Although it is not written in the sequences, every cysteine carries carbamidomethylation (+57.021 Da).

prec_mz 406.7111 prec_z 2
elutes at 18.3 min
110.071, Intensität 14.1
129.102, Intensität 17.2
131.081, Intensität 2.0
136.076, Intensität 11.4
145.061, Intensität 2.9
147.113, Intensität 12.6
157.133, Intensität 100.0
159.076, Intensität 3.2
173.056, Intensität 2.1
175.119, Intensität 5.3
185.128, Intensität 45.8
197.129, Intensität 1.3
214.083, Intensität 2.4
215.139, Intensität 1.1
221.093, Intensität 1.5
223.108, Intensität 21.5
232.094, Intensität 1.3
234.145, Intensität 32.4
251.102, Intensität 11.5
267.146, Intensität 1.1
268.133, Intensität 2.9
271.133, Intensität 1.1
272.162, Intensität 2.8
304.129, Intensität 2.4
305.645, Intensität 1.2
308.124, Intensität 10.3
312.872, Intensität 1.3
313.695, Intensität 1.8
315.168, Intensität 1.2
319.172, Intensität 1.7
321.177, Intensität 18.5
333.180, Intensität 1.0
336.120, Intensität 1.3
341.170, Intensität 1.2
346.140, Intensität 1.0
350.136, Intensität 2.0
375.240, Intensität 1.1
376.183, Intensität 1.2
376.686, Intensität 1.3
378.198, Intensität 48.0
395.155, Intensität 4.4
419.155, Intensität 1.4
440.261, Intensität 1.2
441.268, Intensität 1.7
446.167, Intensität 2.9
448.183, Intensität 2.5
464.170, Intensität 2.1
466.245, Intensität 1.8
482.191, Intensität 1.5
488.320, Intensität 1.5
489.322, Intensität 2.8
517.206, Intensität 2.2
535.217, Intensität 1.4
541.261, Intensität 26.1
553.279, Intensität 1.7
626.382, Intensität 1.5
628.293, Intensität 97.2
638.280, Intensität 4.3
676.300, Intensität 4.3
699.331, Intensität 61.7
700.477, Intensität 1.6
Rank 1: LASYGSSK - confident, 99%
Mods: none
Mass error: +0.1 ppm
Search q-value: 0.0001
From protein: 17-beta-hydroxysteroid dehydrogenase type 2 (HSD17B2, P37059)
Fragment assignments:
110.071, Intensität 14.1 ?
129.102, Intensität 17.2 y(1)-18
131.081, Intensität 2.0 AS-28 internal
136.076, Intensität 11.4 immonium Y
145.061, Intensität 2.9 GS internal
147.113, Intensität 12.6 y(1)
157.133, Intensität 100.0 a(2)
159.076, Intensität 3.2 AS internal
173.056, Intensität 2.1 ?
175.119, Intensität 5.3 ?
185.128, Intensität 45.8 b(2)
197.129, Intensität 1.3 ?
214.083, Intensität 2.4 GSS-18 internal
215.139, Intensität 1.1 ?
221.093, Intensität 1.5 YG internal
223.108, Intensität 21.5 SY-28 internal
232.094, Intensität 1.3 GSS internal
234.145, Intensität 32.4 y(2)
251.102, Intensität 11.5 SY internal
267.146, Intensität 1.1 ?
268.133, Intensität 2.9 ?
271.133, Intensität 1.1 y(5)^2
272.162, Intensität 2.8 b(3)
304.129, Intensität 2.4 ?
305.645, Intensität 1.2 y(6)-18^2
308.124, Intensität 10.3 SYG internal
312.872, Intensität 1.3 ?
313.695, Intensität 1.8 ?
315.168, Intensität 1.2 ?
319.172, Intensität 1.7 ?
321.177, Intensität 18.5 y(3)
333.180, Intensität 1.0 ?
336.120, Intensität 1.3 ?
341.170, Intensität 1.2 ?
346.140, Intensität 1.0 ?
350.136, Intensität 2.0 ?
375.240, Intensität 1.1 ?
376.183, Intensität 1.2 ?
376.686, Intensität 1.3 ?
378.198, Intensität 48.0 y(4)
395.155, Intensität 4.4 SYGS internal
419.155, Intensität 1.4 ?
440.261, Intensität 1.2 ?
441.268, Intensität 1.7 ?
446.167, Intensität 2.9 ?
448.183, Intensität 2.5 ?
464.170, Intensität 2.1 ?
466.245, Intensität 1.8 ?
482.191, Intensität 1.5 ?
488.320, Intensität 1.5 ?
489.322, Intensität 2.8 ?
517.206, Intensität 2.2 ?
535.217, Intensität 1.4 ?
541.261, Intensität 26.1 y(5)
553.279, Intensität 1.7 ?
626.382, Intensität 1.5 ?
628.293, Intensität 97.2 y(6)
638.280, Intensität 4.3 ?
676.300, Intensität 4.3 ?
699.331, Intensität 61.7 y(7)
700.477, Intensität 1.6 ?

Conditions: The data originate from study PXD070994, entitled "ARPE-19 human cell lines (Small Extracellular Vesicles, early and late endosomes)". The sample was prepared from Homo sapiens. The study asks how LAMP2A, whose levels decline with aging, affects endosomal maturation, the protein content of endosomes and the exosome pathway in retinal pigment epithelial cells. Wild-type and knockout ARPE-19 cells were compared by label-free proteomics of small extracellular vesicles, early endosomes and late endosomes. Protease: trypsin. MS used: Q Exactive HF.